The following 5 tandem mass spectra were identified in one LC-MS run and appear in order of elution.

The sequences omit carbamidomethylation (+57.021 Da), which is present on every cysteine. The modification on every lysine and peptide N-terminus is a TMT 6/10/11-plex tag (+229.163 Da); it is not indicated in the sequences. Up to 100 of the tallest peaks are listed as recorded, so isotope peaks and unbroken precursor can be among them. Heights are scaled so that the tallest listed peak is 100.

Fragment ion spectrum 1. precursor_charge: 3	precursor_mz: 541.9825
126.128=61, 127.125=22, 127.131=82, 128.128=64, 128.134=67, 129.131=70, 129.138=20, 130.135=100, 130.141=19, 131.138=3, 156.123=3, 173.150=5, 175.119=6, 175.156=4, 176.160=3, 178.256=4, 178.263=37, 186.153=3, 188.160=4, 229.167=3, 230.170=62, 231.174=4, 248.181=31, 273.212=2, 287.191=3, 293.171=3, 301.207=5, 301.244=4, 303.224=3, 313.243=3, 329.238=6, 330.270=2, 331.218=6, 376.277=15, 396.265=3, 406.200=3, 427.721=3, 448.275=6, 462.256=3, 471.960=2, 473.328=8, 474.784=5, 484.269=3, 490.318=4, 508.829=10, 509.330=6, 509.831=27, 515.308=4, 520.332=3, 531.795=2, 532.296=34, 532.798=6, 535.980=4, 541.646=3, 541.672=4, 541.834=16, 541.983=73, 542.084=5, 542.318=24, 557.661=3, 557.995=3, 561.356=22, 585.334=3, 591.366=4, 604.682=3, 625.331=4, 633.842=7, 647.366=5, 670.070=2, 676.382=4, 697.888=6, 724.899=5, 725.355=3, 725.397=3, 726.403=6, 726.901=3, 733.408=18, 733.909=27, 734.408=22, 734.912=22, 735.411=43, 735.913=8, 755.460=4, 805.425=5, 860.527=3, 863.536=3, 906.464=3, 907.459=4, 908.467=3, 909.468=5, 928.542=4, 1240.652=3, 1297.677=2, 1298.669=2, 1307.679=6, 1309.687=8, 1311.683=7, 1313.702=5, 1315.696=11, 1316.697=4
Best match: TMKEN[+0.9840]ANK [very high, 99%]
Backbone bonds with an ion: 7 of 7
Marked peaks:
reporter	130.135
reporter	127.131
p+++	541.983
reporter	129.131
reporter	128.134
reporter	128.128
whole tag	230.170
reporter	126.128
b5++	532.296
p+++ isotope	542.318
reporter	127.125
y3	561.356
reporter	129.138
reporter	130.141
y1	376.277
b1	331.218
b5++ isotope	532.798
y7++	647.366
y5	805.425
b4++	474.784
y4	676.382
y2	490.318
p-H2O+++	535.980
whole tag isotope	231.174
b2	462.256
reporter	131.138
a1	303.224

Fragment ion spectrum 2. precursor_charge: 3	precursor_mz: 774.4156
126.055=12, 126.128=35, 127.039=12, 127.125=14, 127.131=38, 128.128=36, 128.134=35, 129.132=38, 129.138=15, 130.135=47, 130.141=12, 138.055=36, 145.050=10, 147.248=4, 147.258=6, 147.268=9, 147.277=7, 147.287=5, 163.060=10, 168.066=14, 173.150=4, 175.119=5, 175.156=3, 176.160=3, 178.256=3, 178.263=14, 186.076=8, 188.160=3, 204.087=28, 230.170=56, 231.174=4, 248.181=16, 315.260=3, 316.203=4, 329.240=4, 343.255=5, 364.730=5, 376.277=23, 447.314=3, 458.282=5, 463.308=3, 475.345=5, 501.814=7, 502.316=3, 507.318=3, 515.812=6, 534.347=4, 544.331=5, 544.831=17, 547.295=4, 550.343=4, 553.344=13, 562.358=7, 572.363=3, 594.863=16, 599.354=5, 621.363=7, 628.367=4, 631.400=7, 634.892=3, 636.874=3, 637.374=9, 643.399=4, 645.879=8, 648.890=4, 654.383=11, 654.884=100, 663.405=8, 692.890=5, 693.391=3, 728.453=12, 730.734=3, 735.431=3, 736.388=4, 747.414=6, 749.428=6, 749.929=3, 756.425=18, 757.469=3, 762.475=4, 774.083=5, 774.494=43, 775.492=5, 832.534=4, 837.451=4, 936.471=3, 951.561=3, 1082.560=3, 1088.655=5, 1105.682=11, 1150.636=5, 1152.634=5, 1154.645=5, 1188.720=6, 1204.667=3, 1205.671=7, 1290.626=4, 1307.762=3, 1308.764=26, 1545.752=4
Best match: MGKPSAPQEAEDNMK isolated at M+1 [high, 90%]
Backbone bonds with an ion: 8 of 14
Marked peaks:
whole tag	230.170
reporter	130.135
reporter	129.132
reporter	127.131
reporter	128.128
reporter	126.128
reporter	128.134
y1	376.277
reporter	129.138
reporter	127.125
reporter	130.141
y3	621.363
b6++	515.812
p+++	774.083
b9++	692.890
b8++	628.367
y9	1290.626
whole tag isotope	231.174
y4	736.388
y12	1545.752
b9++ isotope	693.391
y2	507.318
y6	936.471

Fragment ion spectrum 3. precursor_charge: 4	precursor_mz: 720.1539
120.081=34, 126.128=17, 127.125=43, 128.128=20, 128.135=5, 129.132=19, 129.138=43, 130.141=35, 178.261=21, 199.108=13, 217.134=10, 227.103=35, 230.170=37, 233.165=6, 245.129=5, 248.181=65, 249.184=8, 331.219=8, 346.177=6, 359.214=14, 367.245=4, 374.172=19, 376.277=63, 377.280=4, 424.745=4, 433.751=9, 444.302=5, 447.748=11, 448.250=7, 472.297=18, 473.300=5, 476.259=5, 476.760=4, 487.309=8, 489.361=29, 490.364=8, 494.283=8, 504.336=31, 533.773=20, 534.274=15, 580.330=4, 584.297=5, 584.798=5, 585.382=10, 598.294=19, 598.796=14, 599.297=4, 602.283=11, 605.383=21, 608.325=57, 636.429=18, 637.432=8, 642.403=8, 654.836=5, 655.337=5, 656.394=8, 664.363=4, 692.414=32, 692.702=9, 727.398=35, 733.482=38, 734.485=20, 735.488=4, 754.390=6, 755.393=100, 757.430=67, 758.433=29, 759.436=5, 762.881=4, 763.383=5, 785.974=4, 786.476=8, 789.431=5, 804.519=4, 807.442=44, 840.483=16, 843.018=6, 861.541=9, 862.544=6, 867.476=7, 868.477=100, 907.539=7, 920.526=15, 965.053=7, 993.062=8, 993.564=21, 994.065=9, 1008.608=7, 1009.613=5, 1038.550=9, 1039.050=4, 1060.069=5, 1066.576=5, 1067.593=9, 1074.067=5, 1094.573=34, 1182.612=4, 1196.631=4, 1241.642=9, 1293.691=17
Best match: TVKGDHGDDLFSVWGAPFLK isolated at M+1 [high, 90%]
Backbone bonds with an ion: 7 of 19
Marked peaks:
y1	376.277
reporter	127.125
reporter	129.138
y4	733.482
whole tag	230.170
reporter	130.141
imm. F	120.081
y2	489.361
y4 isotope	734.485
reporter	128.128
reporter	129.132
y3	636.429
reporter	126.128
y6	861.541
y2 isotope	490.364
y3 isotope	637.432
b1	331.219
y6 isotope	862.544
reporter	128.135
y4++	367.245
y1 isotope	377.280
y4 2nd isotope	735.488
y5	804.519

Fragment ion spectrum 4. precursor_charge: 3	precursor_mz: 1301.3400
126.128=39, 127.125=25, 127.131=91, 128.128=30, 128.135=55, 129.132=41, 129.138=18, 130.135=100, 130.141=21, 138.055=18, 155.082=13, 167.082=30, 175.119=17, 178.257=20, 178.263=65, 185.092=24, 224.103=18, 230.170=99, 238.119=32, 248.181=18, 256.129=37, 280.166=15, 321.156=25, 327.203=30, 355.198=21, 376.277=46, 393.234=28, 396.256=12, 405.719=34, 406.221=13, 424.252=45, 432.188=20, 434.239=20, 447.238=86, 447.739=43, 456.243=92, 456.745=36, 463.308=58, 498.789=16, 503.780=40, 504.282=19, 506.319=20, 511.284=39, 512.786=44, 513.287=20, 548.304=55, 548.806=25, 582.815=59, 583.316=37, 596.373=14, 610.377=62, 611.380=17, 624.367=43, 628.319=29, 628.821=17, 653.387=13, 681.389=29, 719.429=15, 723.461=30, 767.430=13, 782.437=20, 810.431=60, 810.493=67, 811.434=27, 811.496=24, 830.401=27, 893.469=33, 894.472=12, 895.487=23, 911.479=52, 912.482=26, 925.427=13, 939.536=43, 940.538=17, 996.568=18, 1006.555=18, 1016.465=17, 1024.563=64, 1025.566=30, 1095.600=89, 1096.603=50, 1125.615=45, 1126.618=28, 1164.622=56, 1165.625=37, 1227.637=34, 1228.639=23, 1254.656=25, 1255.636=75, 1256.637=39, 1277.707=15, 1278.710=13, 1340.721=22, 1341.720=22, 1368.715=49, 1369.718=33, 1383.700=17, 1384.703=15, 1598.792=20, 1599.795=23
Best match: GHSLGETLACLPSAVQPGPSLSQEEWESLFSK isolated at M+2 [very high, 99%]
Backbone bonds with an ion: 20 of 31
Marked peaks:
reporter	130.135
whole tag	230.170
b7++	456.243
reporter	127.131
b9	1095.600
b7-H2O++	447.238
b10	1255.636
y5	810.493
b8	1024.563
y3	610.377
b6	810.431
y2	463.308
reporter	128.135
b9++	548.304
b7	911.479
b9 isotope	1096.603
b11	1368.715
y1	376.277
b2	424.252
y7	1125.615
b8++	512.786
b4	624.367
y6	939.536
b7-H2O++ isotope	447.739
reporter	129.132
b8-H2O++	503.780
reporter	126.128
b10 isotope	1256.637
b3	511.284
int PSA	256.129
b7++ isotope	456.745
b6++	405.719
a10	1227.637
b11 isotope	1369.718
b7-H2O	893.469
int PSA-H2O	238.119
b8 isotope	1025.566
y4	723.461
reporter	128.128
int PS-H2O	167.082
b10++	628.319
b5	681.389
y7 isotope	1126.618
b6 isotope	811.434
b7 isotope	912.482
reporter	127.125
y8	1254.656
b9++ isotope	548.806
y5 isotope	811.496
int PS	185.092
a10 isotope	1228.639
y11 isotope	1599.795
a11	1340.721
a11 isotope	1341.720
reporter	130.141
int PSAV	355.198
b8++ isotope	513.287
a6	782.437
y11	1598.792
b8-H2O++ isotope	504.282
a8	996.568
reporter	129.138
b8-H2O	1006.555
y6 isotope	940.538
y9	1383.700
y3 isotope	611.380
b10++ isotope	628.821
y9 isotope	1384.703
a4	596.373
int PG	155.082
b6++ isotope	406.221
b7-H2O isotope	894.472
a2	396.256

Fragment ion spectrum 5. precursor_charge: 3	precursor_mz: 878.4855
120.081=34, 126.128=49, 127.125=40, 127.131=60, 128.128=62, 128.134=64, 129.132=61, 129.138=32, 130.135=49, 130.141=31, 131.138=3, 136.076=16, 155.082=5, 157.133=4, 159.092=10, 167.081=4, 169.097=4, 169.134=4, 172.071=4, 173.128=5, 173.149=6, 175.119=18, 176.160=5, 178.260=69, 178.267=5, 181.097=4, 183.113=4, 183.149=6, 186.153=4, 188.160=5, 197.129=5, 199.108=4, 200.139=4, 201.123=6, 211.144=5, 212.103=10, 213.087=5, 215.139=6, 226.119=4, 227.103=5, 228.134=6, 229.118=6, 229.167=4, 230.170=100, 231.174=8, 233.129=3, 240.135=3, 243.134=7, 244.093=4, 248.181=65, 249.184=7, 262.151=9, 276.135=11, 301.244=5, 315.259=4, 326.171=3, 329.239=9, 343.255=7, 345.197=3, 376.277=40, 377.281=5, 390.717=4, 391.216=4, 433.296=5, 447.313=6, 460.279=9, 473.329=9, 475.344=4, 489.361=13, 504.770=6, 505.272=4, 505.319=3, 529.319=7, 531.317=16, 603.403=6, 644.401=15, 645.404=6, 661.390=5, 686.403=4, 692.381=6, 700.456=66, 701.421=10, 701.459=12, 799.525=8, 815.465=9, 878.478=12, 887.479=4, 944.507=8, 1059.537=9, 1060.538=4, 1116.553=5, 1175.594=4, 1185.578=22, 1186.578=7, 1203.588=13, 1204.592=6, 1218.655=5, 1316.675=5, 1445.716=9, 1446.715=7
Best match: VMALGNEDGSIEIFQVPNLK isolated at M+1 [very high, 99%]
Backbone bonds with an ion: 17 of 19
Marked peaks:
whole tag	230.170
y4	700.456
reporter	128.134
reporter	128.128
reporter	129.132
reporter	127.131
reporter	126.128
reporter	130.135
reporter	127.125
y1	376.277
imm. F	120.081
reporter	129.138
reporter	130.141
b10-H2O	1185.578
b3	531.317
b4	644.401
b10	1203.588
y2	489.361
y4 isotope	701.459
b5	701.421
b2	460.279
b1	329.239
b8	1059.537
b6	815.465
b12	1445.716
whole tag isotope	231.174
b7	944.507
y5	799.525
b10-H2O isotope	1186.578
y7-NH3++	529.319
b12 isotope	1446.715
b4 isotope	645.404
b10 isotope	1204.592
y3	603.403
y1 isotope	377.281
a1	301.244
b9	1116.553
b11	1316.675
b8 isotope	1060.538
a10	1175.594
reporter	131.138

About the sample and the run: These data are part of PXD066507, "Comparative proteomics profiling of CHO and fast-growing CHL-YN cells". Organism: Cricetulus griseus. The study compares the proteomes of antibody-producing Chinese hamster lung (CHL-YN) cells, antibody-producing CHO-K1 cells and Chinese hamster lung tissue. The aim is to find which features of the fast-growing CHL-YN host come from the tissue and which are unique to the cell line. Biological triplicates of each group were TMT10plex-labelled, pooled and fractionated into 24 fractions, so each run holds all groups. Sample conditions: tmt channels: CHO-K1-IgG cells, CHL-YN-IgG cells, lung tissue (triplicates); fraction: 12. The protease here was trypsin. Measured on Orbitrap Fusion Lumos (HCD).